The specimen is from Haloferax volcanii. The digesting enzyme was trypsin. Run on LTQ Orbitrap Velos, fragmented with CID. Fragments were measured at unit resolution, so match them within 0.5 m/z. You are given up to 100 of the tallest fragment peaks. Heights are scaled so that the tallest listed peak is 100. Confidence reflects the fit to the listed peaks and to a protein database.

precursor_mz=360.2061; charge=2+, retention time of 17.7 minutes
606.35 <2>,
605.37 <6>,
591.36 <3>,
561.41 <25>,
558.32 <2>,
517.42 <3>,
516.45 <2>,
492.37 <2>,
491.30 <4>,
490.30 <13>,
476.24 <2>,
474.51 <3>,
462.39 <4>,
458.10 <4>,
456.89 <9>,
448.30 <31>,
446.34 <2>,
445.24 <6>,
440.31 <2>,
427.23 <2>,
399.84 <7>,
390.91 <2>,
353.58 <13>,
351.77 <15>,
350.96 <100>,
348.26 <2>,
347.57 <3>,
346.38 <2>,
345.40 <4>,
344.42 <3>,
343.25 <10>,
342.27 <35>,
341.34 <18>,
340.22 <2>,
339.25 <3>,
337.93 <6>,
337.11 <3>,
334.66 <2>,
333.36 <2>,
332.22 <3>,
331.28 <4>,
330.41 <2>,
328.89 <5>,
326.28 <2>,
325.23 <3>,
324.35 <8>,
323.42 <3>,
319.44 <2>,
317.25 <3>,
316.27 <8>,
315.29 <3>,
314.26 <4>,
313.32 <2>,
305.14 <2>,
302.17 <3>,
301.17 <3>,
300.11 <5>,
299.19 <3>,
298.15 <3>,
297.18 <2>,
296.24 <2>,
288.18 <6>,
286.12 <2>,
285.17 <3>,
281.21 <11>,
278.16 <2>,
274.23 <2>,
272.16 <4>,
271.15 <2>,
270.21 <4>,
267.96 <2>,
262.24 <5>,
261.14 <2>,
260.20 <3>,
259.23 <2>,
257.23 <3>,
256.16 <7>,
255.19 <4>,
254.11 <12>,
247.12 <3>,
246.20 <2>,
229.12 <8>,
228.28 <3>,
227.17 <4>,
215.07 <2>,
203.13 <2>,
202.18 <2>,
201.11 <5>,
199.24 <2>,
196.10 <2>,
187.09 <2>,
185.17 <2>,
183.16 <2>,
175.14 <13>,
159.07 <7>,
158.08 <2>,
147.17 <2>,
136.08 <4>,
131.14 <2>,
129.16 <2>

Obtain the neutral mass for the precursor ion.
Taking the proton mass 1.00728 off the m/z and then multiplying by 2 gives 718.398 Da.

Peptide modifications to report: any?
Modifications to report: none.

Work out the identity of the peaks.
- y1 +R, 175.14
- y2 +S, 262.24
- y4 +SV, 448.30
- y5 +L, 561.41
- y5^2, 281.21
- b2 +AS, 159.07
- b3 +L, 272.16
- b3-18, 254.11
- b5-18, 440.31
- a2, 131.14
- p-18^2, 350.96

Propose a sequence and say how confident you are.
ASLSVSR (prob. 0.90)

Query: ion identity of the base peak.
m/z: 350.96 | Ion: p-18^2 | Description: the whole peptide after loss of water

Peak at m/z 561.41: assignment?
m/z 561.41 is assigned as y5, that is, the last 5 residues (LSVSR), charge 1+.